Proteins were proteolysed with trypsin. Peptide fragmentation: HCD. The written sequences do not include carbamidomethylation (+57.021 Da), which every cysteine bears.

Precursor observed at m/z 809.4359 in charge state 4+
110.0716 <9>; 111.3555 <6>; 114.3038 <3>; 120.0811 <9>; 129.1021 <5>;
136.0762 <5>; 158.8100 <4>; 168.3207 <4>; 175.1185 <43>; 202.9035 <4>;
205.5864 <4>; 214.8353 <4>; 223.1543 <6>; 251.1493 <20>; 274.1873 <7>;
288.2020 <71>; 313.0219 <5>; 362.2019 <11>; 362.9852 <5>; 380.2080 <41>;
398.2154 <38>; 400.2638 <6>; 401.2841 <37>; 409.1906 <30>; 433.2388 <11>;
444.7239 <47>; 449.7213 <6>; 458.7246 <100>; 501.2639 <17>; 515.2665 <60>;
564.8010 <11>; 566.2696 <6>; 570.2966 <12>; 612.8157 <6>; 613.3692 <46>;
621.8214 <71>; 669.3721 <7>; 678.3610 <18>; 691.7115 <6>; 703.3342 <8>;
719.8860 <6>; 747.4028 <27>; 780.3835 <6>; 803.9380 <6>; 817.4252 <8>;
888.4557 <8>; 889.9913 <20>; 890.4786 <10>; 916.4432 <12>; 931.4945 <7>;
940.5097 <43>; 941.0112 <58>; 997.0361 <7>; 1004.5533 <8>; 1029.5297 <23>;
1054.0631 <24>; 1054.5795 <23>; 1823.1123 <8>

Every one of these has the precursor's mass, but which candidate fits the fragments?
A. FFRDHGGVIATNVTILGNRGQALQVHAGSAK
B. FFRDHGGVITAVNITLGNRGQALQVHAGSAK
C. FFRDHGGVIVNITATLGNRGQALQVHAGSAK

The answer is C, FFRDHGGVIVNITATLGNRGQALQVHAGSAK. Matched b and y fragment ions: 14 for A, 14 for B and 21 for C.

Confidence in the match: 0.99
Identified fragments:
110.0716: immonium H
120.0811: immonium F
129.1021: y1-H2O
362.2019: y4
409.1906: b7^2
433.2388: y5
449.7213: b8-H2O^2
458.7246: b8^2
515.2665: b9^2
564.8010: b10^2
566.2696: b4
570.2966: y6
612.8157: b11-H2O^2
621.8214: b11^2
669.3721: y7
678.3610: b12^2
703.3342: b5
719.8860: b13-H2O^2
747.4028: y15^2
803.9380: y16^2
889.9913: y18^2
890.4786: y27^3
916.4432: b8
931.4945: y19-H2O^2
940.5097: y19^2
941.0112: y19^2 iso1
997.0361: y20^2
1029.5297: b9
1054.0631: y21^2
1054.5795: b20-H2O^2